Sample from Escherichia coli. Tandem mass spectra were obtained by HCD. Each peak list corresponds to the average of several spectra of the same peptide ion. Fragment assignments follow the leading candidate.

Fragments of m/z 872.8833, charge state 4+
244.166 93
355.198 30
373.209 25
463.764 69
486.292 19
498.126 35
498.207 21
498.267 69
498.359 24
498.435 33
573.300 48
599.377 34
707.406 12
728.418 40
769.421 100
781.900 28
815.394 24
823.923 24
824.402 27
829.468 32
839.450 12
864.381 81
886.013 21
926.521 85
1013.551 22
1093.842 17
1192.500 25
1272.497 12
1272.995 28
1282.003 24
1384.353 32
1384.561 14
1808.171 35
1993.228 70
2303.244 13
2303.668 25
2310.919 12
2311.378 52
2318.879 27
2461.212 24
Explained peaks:
* 244.166 = y(2)
* 355.198 = y(3)-H2O
* 373.209 = y(3)
* 463.764 = y(8)^2
* 486.292 = y(4)
* 599.377 = y(5)
* 728.418 = y(6)
* 829.468 = y(7)
* 926.521 = y(8)
* 1013.551 = y(9)
* 1272.995 = b(22)-H2O^2
* 1282.003 = b(22)^2
Leading candidate: C[Carbamidomethyl]PKC[Carbamidomethyl]KAPDQYGDN[Deamidated]C[Carbamidomethyl]EVC[Carbamidomethyl]GATYSPTELIEPK
Confidence: 0.90
Modifications: carbamidomethylation on C1, carbamidomethylation on C4, deamidation on N13, carbamidomethylation on C14 and carbamidomethylation on C17
Molecular formula: C146H226N38O53S4
Bonds covered: 8 of 29
Order taken from the database: C1-Y21, P29-K30